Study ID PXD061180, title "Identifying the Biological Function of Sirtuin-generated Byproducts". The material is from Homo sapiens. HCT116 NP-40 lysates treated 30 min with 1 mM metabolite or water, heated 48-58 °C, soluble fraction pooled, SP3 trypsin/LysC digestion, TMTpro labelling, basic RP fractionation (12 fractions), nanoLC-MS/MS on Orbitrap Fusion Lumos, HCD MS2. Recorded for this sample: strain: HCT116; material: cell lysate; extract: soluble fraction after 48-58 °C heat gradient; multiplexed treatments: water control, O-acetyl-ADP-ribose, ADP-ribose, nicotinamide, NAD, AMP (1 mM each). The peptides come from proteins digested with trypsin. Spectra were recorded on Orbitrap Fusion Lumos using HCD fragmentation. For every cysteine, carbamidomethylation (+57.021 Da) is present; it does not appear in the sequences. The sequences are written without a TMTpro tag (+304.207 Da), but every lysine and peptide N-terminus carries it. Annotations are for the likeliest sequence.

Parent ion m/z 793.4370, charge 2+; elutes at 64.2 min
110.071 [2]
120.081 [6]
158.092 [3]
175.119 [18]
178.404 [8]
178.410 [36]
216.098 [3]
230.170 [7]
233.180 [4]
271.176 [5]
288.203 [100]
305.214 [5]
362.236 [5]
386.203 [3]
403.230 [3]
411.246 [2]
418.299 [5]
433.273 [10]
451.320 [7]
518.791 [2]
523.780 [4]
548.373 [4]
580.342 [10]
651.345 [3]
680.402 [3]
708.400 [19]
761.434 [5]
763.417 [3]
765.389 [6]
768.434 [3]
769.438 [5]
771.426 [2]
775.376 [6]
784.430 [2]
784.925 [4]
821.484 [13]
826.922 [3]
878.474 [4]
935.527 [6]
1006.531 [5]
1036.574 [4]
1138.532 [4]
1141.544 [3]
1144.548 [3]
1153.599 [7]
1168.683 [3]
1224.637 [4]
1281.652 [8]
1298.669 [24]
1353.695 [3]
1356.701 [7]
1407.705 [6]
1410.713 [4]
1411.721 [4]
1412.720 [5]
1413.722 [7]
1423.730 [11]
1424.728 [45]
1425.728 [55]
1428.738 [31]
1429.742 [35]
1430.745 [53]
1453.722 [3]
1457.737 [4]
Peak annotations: 288.20 y2 | 1298.67 b9 | 708.40 b4 | 175.12 y1 | 821.48 b5 | 580.34 b3 | 433.27 b2 | 1281.65 b9-NH3 | 1153.60 y9 | 935.53 b6 | 120.08 immonium F | 765.39 y6 | 362.24 b1 | 305.21 tag ion | 271.18 y2-NH3 | 1006.53 y8 | 784.93 p-NH3^2 | 878.47 y7 | 1224.64 y10 | 1036.57 b7 | 158.09 y1-NH3 | 651.35 y5 | 403.23 y3 | 386.20 y3-NH3 | 680.40 a4 | 216.10 internal NT | 784.43 p-H2O^2
Candidate: GAFQINTFDLR 99%
Mods: only the fixed ones | Elemental formula: C66[13C]7H113N17[15N]2O20 | Explained intensity: 42% | Source protein: Lysosome-associated membrane glycoprotein 2 (LAMP2, P13473) | Organism: Homo sapiens | Order not fixed by the main ion series: none